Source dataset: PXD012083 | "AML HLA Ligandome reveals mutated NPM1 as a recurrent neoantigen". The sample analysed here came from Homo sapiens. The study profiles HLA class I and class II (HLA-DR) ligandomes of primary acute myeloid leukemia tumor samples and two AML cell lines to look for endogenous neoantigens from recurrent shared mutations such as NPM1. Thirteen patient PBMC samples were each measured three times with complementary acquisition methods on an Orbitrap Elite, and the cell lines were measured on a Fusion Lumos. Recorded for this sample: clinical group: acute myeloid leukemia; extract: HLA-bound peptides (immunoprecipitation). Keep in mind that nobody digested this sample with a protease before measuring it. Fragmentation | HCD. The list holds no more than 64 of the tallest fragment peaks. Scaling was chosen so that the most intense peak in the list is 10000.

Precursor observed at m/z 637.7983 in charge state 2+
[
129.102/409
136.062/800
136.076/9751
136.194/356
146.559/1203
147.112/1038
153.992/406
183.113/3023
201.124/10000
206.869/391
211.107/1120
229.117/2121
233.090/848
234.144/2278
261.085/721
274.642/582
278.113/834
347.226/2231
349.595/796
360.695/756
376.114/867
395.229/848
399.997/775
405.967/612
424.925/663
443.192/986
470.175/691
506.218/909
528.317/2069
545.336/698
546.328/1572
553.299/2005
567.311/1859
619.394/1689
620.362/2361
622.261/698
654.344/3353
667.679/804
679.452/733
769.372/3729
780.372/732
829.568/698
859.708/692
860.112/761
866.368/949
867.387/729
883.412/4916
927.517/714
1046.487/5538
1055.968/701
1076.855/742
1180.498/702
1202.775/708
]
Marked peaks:
147.112 y1+
234.144 y2+
347.226 y3+
567.311 y5+
654.344 y6+
769.372 y7+
883.412 y8+
229.117 b2+
506.218 b4+
129.102 y1-H2O+
211.107 b2-H2O+
201.124 a2+
278.113 YN internal
136.076 Y immonium
Peptide: EVYNDSGYLSK (99%)
PTMs: none | Bond coverage: 8 of 10 | Protein: Breast cancer type 2 susceptibility protein (BRCA2, P51587) | Taxon: Homo sapiens | Measured neutral mass: 1273.582 Da | Residues whose order the peaks leave open: E1-V2, G7-Y8